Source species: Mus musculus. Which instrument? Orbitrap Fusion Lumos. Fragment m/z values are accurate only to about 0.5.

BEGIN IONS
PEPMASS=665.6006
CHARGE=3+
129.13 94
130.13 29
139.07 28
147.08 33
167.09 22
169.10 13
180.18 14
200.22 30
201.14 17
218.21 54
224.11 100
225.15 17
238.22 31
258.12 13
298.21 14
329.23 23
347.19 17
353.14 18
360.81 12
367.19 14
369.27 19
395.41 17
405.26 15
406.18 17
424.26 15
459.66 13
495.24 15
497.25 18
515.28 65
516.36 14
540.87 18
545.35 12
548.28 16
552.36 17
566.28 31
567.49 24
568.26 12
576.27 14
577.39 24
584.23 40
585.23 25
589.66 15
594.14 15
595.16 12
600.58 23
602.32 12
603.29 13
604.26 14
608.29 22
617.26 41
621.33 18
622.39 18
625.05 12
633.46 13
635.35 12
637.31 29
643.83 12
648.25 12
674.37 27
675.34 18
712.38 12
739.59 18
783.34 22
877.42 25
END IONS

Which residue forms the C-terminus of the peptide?
Lysine, K.

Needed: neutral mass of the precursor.
(m/z − 1.00728) × 3 = 1993.780 Da.

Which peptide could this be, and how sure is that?
S(+79.97)PGEAKS(+79.97)PAEAKS(+79.97)PAEAK, firm, 99%

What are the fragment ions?
129.13 y1-H2O, 147.08 y1, 167.09 b2-H3PO4, 218.21 y2, 224.11 b3-H3PO4, 347.19 y3, 353.14 b4-H3PO4, 424.26 b5-H3PO4, 515.28 y5, 516.36 y5 isotope, 552.36 b6-H3PO4, 584.23 y6-H3PO4 or b11-H2O(2+), 608.29 b12-H3PO4(2+), 617.26 b17(3+), 712.38 y7-H3PO4, 783.34 y8-H3PO4

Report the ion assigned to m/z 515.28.
That peak, m/z 515.28, is y5: the last 5 residues (PAEAK), charge 1+.

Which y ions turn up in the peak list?
y1, y2, y3 and y5.

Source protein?
Neurofilament heavy polypeptide (Nefh, P19246), residues 745 to 762.